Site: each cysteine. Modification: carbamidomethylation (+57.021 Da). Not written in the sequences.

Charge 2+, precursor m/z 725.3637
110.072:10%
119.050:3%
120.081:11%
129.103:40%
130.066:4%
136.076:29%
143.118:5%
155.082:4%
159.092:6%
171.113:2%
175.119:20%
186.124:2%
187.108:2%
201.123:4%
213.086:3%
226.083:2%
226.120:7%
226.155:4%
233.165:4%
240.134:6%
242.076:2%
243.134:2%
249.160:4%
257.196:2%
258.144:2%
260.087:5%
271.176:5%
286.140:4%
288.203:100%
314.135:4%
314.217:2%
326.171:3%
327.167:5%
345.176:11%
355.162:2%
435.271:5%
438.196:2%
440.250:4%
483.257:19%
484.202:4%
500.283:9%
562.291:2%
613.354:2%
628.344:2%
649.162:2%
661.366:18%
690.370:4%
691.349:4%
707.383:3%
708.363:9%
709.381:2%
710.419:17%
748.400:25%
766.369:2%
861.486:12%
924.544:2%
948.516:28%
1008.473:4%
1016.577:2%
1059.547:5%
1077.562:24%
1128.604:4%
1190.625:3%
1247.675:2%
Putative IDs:
  SN[+0.9840]GLESLSPEFLR (firm, 99%)
Modifications: deamidation on N2; Chemical formula: C63H100N16O23; Calculated mass: 1448.7147 Da; Explained intensity: 54%; From protein: Leucine-rich alpha-2-glycoprotein (LRG1, P02750); Residues: 101-113; Measured neutral mass: 1448.713 Da; Residues the ladder does not order: S1-N2, P9-E10
Fragment assignments:
110.072:10% [?]
119.050:3% [?]
120.081:11% [F immonium]
129.103:40% [?]
130.066:4% [?]
136.076:29% [?]
143.118:5% [internal-GL-CO]
155.082:4% [?]
159.092:6% [?]
171.113:2% [internal-GL]
175.119:20% [y1]
186.124:2% [?]
187.108:2% [?]
201.123:4% [internal-SL]
213.086:3% [?]
226.083:2% [?]
226.120:7% [?]
226.155:4% [?]
233.165:4% [?]
240.134:6% [?]
242.076:2% [b3-H2O]
243.134:2% [internal-LE]
249.160:4% [?]
257.196:2% [?]
258.144:2% [?]
260.087:5% [b3]
271.176:5% [y2-NH3]
286.140:4% [internal-N[+0.9840]GL]
288.203:100% [y2]
314.135:4% [internal-SPE]
314.217:2% [?]
326.171:3% [?]
327.167:5% [?]
345.176:11% [?]
355.162:2% [b4-H2O]
435.271:5% [y3]
438.196:2% [?]
440.250:4% [?]
483.257:19% [?]
484.202:4% [b5-H2O]
500.283:9% [?]
562.291:2% [?]
613.354:2% [?]
628.344:2% [?]
649.162:2% [?]
661.366:18% [y5]
690.370:4% [?]
691.349:4% [?]
707.383:3% [?]
708.363:9% [?]
709.381:2% [?]
710.419:17% [?]
748.400:25% [y6]
766.369:2% [?]
861.486:12% [y7]
924.544:2% [?]
948.516:28% [y8]
1008.473:4% [?]
1016.577:2% [?]
1059.547:5% [y9-H2O]
1077.562:24% [y9]
1128.604:4% [?]
1190.625:3% [?]
1247.675:2% [y11]

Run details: Organism: Homo sapiens. The fragments were produced by HCD.